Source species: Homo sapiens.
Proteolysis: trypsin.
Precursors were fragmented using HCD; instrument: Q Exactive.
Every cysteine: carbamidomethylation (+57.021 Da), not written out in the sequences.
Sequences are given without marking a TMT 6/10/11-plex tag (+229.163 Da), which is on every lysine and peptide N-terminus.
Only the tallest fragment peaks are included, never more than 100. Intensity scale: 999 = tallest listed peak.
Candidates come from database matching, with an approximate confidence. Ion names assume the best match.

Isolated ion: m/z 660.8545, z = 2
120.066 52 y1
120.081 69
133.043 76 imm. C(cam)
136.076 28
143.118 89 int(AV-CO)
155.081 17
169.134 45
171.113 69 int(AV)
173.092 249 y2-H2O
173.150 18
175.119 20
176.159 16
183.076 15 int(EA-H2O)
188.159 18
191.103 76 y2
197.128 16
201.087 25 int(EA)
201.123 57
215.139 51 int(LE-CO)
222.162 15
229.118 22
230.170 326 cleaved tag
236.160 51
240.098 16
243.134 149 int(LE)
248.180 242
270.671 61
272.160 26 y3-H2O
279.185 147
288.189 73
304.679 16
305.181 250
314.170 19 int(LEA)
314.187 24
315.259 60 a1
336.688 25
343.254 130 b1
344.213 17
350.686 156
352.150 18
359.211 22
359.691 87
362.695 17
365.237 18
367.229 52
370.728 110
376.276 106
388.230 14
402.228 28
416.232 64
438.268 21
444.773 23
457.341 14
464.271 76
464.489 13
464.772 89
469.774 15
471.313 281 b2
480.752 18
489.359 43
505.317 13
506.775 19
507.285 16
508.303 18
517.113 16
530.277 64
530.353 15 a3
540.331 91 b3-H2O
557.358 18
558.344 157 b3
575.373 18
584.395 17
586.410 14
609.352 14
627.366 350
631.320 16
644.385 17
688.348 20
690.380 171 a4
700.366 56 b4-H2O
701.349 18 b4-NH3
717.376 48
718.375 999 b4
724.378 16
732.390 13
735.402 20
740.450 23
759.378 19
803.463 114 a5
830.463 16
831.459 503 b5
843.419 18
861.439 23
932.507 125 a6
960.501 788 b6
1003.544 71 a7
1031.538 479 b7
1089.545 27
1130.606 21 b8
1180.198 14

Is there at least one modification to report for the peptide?
No reportable modification.

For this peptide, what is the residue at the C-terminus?
Threonine, written T.

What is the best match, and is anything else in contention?
- LQSCLEAVAT 99%

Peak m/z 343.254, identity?
For m/z 343.254, the assignment is b1: the first residue (L), charge 1+.

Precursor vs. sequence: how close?
The m/z calculates to 660.8552, so the error is -1.0 ppm.

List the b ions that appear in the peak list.
b1, b2, b3, b4, b5, b6, b7 and b8.

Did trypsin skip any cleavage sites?
There are none.